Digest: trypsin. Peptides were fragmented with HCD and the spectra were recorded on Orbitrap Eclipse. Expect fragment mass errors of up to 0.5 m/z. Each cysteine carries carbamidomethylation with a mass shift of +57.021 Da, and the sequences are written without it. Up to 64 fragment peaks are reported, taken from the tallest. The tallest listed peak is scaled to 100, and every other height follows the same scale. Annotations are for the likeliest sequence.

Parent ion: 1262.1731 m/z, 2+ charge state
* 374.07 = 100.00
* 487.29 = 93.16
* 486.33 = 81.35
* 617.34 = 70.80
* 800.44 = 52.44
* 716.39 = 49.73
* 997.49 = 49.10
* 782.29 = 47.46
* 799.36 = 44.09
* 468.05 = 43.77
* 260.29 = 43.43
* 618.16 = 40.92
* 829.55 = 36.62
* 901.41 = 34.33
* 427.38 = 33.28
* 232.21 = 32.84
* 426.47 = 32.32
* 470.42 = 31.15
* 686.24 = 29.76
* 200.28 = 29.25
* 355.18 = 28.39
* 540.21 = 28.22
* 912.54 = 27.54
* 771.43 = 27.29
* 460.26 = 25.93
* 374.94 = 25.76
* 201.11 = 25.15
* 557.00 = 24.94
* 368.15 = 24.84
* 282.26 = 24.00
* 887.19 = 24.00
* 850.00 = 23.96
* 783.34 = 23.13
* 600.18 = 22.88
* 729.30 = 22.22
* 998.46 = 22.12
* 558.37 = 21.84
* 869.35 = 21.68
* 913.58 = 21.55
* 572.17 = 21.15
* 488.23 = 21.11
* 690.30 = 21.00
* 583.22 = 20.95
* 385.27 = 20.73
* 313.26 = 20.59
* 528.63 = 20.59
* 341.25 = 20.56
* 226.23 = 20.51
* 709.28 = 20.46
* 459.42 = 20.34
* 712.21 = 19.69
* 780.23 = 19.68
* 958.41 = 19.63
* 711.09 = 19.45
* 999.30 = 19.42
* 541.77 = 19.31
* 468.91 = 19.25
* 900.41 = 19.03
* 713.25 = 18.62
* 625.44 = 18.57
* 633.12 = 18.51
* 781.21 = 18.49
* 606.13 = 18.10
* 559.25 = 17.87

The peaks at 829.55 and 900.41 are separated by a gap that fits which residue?
Difference 70.86, in line with alanine (A) (residue mass 71.04).

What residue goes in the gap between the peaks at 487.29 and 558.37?
The match is alanine (A): gap 71.08, residue mass 71.04.

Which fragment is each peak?
486.33 = y4; 617.34 = y5 +M; 716.39 = y6 +V; 829.55 = y7 +L; 900.41 = y8 +A; 374.07 = b3 +CVN; 487.29 = b4 +I; 558.37 = b5 +A; 686.24 = b6 +Q; 799.36 = b7 +L; 912.54 = b8 +L; 540.21 = b5-H2O; 232.21 = a2; 771.43 = a7; 374.94 = b3 isotope; 488.23 = b4 isotope

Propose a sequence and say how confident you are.
CVNIAQLLPQEDLEALVMPTLR (confident, 99%)